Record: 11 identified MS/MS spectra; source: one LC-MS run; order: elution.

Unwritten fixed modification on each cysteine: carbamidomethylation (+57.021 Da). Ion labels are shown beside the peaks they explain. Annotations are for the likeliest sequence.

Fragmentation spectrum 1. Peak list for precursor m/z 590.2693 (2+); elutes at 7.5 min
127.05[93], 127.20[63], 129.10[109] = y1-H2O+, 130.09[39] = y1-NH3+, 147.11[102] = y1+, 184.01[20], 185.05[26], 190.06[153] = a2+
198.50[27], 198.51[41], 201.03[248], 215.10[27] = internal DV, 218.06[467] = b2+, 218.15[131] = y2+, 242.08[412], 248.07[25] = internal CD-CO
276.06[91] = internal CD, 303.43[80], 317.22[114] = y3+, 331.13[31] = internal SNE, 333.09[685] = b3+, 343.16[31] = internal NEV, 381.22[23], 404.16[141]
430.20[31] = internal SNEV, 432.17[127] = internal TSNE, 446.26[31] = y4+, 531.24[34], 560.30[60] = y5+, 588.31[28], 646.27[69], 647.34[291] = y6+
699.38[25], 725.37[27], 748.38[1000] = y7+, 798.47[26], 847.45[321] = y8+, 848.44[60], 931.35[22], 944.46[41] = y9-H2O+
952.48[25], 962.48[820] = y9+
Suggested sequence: GCDVTSNEVAK
Confidence in the match: near certain, 99%
Close rivals: none close

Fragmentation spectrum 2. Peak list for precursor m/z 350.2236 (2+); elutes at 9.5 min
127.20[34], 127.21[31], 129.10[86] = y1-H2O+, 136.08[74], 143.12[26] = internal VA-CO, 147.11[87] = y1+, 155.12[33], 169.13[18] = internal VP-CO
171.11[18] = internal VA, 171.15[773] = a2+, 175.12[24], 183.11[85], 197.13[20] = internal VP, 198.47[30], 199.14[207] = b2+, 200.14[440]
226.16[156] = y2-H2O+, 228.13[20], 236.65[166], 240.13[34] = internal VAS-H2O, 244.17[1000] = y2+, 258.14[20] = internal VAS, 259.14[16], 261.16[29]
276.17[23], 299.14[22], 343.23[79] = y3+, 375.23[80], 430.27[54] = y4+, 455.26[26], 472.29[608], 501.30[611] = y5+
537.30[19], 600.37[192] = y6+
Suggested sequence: VVASVPK
Confidence in the match: near certain, 99%
Close rivals: none close

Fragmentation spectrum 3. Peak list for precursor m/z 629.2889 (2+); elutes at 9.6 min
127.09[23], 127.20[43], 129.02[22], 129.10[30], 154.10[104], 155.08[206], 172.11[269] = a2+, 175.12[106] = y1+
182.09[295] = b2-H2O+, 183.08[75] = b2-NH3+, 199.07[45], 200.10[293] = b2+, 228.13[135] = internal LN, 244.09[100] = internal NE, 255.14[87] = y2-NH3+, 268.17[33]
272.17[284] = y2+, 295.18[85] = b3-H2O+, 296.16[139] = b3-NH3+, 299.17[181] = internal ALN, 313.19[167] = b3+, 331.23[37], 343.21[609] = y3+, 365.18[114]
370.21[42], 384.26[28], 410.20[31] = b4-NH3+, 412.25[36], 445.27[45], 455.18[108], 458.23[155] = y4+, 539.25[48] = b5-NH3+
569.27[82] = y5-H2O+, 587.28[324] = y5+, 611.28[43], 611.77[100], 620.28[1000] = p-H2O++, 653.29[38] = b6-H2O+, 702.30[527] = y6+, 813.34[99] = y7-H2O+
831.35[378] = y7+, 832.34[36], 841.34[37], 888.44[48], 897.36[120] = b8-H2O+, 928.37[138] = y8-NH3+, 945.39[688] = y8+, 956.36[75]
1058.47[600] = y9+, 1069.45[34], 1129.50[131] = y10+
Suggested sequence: QALNEDEDAPR
Confidence in the match: near certain, 99%
Close rivals: none close

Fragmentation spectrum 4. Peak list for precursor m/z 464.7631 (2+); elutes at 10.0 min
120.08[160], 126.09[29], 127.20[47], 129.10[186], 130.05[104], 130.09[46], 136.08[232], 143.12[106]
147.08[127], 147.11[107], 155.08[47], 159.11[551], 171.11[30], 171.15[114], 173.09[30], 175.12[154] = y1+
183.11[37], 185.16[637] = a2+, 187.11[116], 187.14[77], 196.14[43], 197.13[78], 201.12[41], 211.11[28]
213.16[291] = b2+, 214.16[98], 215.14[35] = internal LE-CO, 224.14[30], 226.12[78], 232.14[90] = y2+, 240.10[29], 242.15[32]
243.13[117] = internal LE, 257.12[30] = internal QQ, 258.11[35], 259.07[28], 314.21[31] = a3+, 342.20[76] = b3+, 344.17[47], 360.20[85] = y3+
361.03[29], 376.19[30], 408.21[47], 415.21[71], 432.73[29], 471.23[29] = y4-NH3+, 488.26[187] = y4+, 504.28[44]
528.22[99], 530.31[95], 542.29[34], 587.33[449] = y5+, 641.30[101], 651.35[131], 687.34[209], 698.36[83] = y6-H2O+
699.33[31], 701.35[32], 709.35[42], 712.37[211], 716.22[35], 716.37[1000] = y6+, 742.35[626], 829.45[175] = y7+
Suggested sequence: VLEVQQGR
Confidence in the match: near certain, 99%
Close rivals: none close

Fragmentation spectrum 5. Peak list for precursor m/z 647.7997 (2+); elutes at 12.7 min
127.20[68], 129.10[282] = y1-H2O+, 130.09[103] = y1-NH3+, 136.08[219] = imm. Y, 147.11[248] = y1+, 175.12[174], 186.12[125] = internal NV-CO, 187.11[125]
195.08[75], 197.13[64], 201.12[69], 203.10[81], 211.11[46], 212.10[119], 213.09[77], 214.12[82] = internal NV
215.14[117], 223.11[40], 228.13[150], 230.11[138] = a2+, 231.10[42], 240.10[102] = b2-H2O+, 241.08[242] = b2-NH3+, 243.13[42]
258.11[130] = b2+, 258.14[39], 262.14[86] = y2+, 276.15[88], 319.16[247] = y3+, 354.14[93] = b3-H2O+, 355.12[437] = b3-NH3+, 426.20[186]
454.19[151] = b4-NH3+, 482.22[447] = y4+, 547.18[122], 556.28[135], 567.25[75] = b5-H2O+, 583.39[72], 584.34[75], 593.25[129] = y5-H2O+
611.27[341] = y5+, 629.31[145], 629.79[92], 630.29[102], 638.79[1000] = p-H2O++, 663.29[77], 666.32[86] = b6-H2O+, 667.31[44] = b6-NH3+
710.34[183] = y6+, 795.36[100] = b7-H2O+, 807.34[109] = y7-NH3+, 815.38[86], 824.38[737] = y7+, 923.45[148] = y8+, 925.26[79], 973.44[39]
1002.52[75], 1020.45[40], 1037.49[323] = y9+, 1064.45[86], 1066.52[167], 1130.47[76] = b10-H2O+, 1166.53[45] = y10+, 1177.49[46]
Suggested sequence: QENVNVEYGDK
Confidence in the match: near certain, 99%
Close rivals: none close

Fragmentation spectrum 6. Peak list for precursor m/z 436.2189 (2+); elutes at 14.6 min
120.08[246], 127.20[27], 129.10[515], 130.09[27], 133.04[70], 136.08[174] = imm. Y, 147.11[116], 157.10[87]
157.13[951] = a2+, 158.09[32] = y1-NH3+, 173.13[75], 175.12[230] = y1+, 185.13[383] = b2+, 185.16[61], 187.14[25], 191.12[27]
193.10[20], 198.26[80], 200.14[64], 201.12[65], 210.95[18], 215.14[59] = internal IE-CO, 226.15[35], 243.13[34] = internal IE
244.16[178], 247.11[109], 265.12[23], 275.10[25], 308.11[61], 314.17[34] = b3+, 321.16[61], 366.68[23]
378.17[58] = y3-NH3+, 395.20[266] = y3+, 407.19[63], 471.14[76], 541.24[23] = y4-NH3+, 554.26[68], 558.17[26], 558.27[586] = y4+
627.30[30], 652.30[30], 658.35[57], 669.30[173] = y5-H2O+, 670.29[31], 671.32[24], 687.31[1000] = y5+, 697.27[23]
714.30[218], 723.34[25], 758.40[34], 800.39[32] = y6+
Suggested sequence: AIEYYGR
Confidence in the match: near certain, 98%
Close rivals: none close

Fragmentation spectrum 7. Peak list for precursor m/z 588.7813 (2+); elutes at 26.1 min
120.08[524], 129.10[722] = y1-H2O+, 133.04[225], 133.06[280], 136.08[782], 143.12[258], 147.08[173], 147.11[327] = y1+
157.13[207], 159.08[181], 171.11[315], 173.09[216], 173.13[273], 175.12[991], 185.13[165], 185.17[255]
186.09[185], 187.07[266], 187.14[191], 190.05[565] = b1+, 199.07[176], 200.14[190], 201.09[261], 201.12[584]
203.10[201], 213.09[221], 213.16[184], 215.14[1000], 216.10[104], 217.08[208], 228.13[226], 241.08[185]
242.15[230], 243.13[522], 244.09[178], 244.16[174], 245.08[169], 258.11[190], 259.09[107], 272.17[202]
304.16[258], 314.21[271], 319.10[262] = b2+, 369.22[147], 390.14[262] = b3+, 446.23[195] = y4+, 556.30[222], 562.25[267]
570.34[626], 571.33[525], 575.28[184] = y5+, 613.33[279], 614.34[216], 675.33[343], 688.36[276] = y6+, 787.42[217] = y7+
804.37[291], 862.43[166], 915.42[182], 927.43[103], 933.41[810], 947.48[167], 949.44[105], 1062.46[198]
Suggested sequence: [Acetyl]-M[Oxidation]EAVIEANNK
Confidence in the match: very likely, 90%
Close rivals: none close

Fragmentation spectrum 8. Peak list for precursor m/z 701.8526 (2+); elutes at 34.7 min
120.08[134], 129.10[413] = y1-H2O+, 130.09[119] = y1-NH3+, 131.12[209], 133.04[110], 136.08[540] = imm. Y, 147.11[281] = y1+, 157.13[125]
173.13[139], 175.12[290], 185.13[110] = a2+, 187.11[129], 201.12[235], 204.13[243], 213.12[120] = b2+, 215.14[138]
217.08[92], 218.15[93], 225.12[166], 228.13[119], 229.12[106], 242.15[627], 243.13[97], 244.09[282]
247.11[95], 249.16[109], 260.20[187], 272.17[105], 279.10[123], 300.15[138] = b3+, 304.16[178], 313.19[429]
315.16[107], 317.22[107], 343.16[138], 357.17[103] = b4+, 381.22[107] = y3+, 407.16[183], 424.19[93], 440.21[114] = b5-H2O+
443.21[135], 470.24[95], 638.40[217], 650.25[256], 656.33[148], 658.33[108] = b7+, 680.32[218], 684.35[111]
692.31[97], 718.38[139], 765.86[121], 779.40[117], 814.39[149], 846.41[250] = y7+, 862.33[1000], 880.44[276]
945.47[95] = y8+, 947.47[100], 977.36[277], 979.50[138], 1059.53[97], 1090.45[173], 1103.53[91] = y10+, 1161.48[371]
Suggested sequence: [Acetyl]-AVSGTVTSYNPHK
Confidence in the match: near certain, 99%
Close rivals: none close

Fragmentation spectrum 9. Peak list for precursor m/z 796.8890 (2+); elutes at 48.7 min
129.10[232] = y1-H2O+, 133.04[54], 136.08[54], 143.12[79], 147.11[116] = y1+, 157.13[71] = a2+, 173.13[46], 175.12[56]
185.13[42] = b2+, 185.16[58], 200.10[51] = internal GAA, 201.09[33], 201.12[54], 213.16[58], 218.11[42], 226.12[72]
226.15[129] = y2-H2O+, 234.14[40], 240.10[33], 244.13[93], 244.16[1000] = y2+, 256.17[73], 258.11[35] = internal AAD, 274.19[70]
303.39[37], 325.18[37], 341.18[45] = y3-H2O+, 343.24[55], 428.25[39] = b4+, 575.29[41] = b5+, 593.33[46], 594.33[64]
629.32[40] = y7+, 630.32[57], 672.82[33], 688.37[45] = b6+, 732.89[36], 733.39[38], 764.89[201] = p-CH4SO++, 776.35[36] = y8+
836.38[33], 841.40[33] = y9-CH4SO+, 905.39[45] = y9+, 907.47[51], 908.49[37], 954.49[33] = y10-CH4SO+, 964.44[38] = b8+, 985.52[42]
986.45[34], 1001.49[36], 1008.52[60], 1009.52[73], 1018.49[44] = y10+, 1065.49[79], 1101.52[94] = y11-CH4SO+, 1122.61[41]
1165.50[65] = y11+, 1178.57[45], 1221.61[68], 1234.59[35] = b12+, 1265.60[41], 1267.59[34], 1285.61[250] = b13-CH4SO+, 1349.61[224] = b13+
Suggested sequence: AIDKM[Oxidation]IEM[Oxidation]GAAADPK
Confidence in the match: near certain, 99%
Close rivals: none close

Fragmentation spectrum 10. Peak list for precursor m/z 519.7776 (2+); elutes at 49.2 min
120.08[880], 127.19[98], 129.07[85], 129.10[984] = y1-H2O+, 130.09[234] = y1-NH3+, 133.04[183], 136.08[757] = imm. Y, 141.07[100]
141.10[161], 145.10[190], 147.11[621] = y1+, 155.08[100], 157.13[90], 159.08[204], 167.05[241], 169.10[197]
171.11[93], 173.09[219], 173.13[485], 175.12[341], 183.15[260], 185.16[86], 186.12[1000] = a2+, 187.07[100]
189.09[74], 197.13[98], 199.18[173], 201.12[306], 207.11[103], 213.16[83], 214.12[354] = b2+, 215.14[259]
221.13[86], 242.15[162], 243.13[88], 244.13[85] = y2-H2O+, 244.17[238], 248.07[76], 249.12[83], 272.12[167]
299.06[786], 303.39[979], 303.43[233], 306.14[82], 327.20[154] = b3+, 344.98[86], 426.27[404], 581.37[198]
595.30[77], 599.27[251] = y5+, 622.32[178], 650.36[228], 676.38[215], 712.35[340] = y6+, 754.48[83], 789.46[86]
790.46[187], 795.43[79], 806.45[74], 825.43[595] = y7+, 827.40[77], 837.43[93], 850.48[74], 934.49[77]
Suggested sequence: NVLLSSYDK
Confidence in the match: near certain, 98%
Close rivals: none close

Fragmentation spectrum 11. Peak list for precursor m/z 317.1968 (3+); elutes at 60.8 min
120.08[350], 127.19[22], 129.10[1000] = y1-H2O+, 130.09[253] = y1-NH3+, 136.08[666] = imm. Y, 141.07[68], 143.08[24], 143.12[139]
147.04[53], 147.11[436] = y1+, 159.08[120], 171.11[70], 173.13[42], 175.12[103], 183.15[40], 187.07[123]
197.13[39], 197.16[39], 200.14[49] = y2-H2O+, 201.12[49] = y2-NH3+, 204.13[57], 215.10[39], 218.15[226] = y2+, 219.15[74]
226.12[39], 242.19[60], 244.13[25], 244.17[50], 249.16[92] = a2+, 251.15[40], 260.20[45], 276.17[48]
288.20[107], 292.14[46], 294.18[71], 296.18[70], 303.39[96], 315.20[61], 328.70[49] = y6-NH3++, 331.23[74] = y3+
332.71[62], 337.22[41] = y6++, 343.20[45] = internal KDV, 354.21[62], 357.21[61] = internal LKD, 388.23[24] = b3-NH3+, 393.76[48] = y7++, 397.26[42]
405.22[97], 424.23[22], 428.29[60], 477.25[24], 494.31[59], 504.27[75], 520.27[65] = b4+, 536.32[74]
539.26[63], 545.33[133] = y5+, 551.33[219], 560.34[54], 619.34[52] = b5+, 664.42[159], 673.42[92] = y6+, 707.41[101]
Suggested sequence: YLKDVIAK
Confidence in the match: near certain, 99%
Close rivals: none close

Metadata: The protease here was trypsin. Peptide fragmentation: HCD.